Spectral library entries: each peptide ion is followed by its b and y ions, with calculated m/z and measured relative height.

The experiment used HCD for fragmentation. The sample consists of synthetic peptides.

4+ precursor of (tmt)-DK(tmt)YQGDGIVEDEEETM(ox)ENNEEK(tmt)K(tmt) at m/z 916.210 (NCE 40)
[583.316, 999] "b6²⁺"
[611.827, 849] "b7²⁺"
[668.369, 370] "b8²⁺"
[345.197, 330] "b1"
[376.276, 320] "y1"
[839.938, 180] "b11²⁺"
[497.292, 170] "b4²⁺"
[717.903, 160] "b9²⁺"
[367.270, 100] "y2²⁺"
[351.731, 90] "b2²⁺"
[525.803, 90] "b5²⁺"
[610.356, 90] "y6²⁺"
[1165.625, 90] "b6"
[431.792, 80] "y3²⁺"
[433.263, 80] "b3²⁺"
[733.534, 80] "y2"
[782.425, 80] "b10²⁺"
[1222.647, 70] "b7"
[702.455, 60] "b2"
[862.576, 60] "y3"
[904.459, 60] "b12²⁺"
[496.313, 50] "y4²⁺"
[553.335, 50] "y5²⁺"
[993.577, 50] "b4"
[968.981, 40] "b13²⁺"
[1335.731, 40] "b8"
[674.877, 30] "y7²⁺"
[865.518, 30] "b3"
[1105.662, 30] "y5"
[1219.705, 20] "y6"
[1348.747, 20] "y7"

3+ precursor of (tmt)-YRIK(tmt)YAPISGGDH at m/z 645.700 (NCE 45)
[156.077, 999] "y1"
[271.104, 80] "y2"
[627.392, 70] "b6²⁺"
[472.179, 50] "y5"
[549.335, 50] "b2"
[591.874, 50] "b5²⁺"
[385.147, 40] "y4"
[393.234, 40] "b1"
[662.419, 40] "b3"
[328.125, 30] "y3"
[510.342, 30] "b4²⁺"
[675.919, 30] "b7²⁺"
[732.461, 20] "b8²⁺"

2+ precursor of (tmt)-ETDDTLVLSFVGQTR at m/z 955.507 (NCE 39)
[690.314, 999] "b4"
[575.287, 739] "b3"
[904.446, 739] "b6"
[359.213, 649] "b1"
[175.119, 579] "y1"
[791.362, 569] "b5"
[1003.515, 500] "b7"
[1220.700, 460] "y11"
[794.416, 290] "y7"
[907.500, 290] "y8"
[461.247, 230] "y4"
[1006.568, 200] "y9"
[460.260, 190] "b2"
[1335.727, 190] "y12"
[276.167, 140] "y2"
[560.315, 140] "y5"
[1116.599, 140] "b8"
[707.383, 130] "y6"
[1203.631, 120] "b9"
[1119.652, 100] "y10"
[1551.801, 90] "y14"
[1450.754, 80] "y13"
[404.225, 60] "y3"
[776.404, 30] "y14²⁺"
[1350.699, 20] "b10"

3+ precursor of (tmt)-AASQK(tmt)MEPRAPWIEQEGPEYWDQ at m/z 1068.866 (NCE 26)
[602.842, 999] "b7²⁺"
[1156.117, 566] "b16²⁺"
[1027.567, 453] "b14²⁺"
[963.045, 340] "b13²⁺"
[1184.628, 302] "b17²⁺"
[1297.676, 302] "b19²⁺"
[1379.207, 302] "b20²⁺"
[448.183, 264] "y3"
[1091.596, 264] "b15²⁺"
[262.103, 245] "y2"
[894.363, 245] "y7"
[147.076, 189] "y1"
[764.937, 189] "b10²⁺"
[906.503, 170] "b12²⁺"
[611.246, 132] "y4"
[837.341, 132] "y6"
[729.419, 94] "b9²⁺"
[538.320, 75] "b6²⁺"
[1204.676, 75] "b7"
[1529.760, 75] "b22²⁺"
[1023.405, 57] "y8"
[1472.247, 57] "b21²⁺"
[301.207, 38] "b1"
[472.800, 38] "b5²⁺"
[1151.464, 38] "y9"
[1280.507, 38] "y10"
[372.244, 19] "b2"
[813.464, 19] "b11²⁺"

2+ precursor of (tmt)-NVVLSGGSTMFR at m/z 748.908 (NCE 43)
[344.213, 999] "b1"
[443.282, 679] "b2"
[175.119, 589] "y1"
[542.350, 569] "b3"
[655.434, 230] "b4"
[842.383, 180] "y8"
[955.467, 170] "y9"
[1054.535, 140] "y10"
[742.466, 110] "b5"
[856.509, 110] "b7"
[755.350, 100] "y7"
[322.187, 90] "y2"
[453.228, 70] "y3"
[799.488, 70] "b6"
[943.541, 70] "b8"
[1153.603, 60] "y11"
[1044.589, 40] "b9"
[554.276, 30] "y4"
[698.329, 30] "y6"
[641.308, 20] "y5"

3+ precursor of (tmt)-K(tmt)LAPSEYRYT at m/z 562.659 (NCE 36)
[542.842, 999] "b6²⁺"
[386.278, 879] "b3²⁺"
[915.421, 769] "y7"
[350.760, 619] "b2²⁺"
[602.293, 490] "y4"
[294.218, 390] "b1²⁺"
[624.374, 300] "b7²⁺"
[478.321, 240] "b5²⁺"
[986.458, 200] "y8"
[1099.542, 170] "y9"
[818.368, 150] "y6"
[587.428, 140] "b1"
[771.549, 120] "b3"
[283.129, 90] "y2"
[700.512, 60] "b2"
[120.066, 50] "y1"
[458.214, 50] "y7²⁺"
[731.336, 50] "y5"
[434.805, 30] "b4²⁺"
[1084.677, 30] "b6"
[439.230, 20] "y3"

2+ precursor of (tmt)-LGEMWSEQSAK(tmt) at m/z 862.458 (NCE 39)
[529.318, 999] "b3"
[376.276, 749] "y1"
[343.254, 549] "b1"
[660.359, 539] "b4"
[534.345, 430] "y3"
[878.478, 340] "y6"
[447.313, 330] "y2"
[400.276, 290] "b2"
[662.403, 280] "y4"
[846.438, 230] "b5"
[1064.557, 180] "y7"
[933.470, 160] "b6"
[791.446, 150] "y5"
[1062.513, 130] "b7"
[1190.571, 130] "b8"
[1195.598, 90] "y8"
[1381.662, 90] "y10"
[1277.603, 70] "b9"
[1348.641, 40] "b10"
[1324.641, 20] "y9"

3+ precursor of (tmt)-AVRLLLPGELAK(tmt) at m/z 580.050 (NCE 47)
[278.692, 999] "b3²⁺"
[376.276, 739] "y1"
[447.313, 679] "y2"
[301.207, 400] "b1"
[400.276, 340] "b2"
[391.776, 280] "b5²⁺"
[843.514, 270] "y6"
[560.397, 260] "y3"
[589.877, 230] "b9²⁺"
[746.461, 200] "y5"
[335.234, 180] "b4²⁺"
[448.318, 180] "b6²⁺"
[556.377, 120] "b3"
[782.545, 100] "b5"
[1178.746, 100] "b9"
[689.440, 80] "y4"
[525.355, 70] "b8²⁺"
[895.629, 70] "b6"
[669.461, 60] "b4"
[496.845, 40] "b7²⁺"
[646.419, 40] "b10²⁺"
[422.260, 30] "y6²⁺"
[956.598, 30] "y7"
[1049.703, 30] "b8"

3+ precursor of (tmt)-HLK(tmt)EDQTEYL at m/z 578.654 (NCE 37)
[541.324, 999] "b5²⁺"
[720.398, 839] "b8²⁺"
[605.353, 500] "b6²⁺"
[655.877, 390] "b7²⁺"
[295.165, 270] "y2"
[367.229, 200] "b1"
[132.102, 170] "y1"
[483.810, 150] "b4²⁺"
[419.289, 140] "b3²⁺"
[801.930, 50] "b9²⁺"
[480.313, 40] "b2"
[1254.641, 10] "y8"

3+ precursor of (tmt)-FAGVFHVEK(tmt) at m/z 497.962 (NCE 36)
[604.366, 999] "b4"
[505.318, 809] "y2"
[751.434, 549] "b5"
[376.276, 220] "y1"
[371.226, 190] "y4²⁺"
[444.761, 190] "y5²⁺"
[741.446, 80] "y4"
[377.239, 50] "b1"
[448.276, 50] "b2"
[888.493, 40] "b6"
[494.295, 30] "y6²⁺"
[558.806, 20] "b8²⁺"
[558.324, 10] "y8²⁺"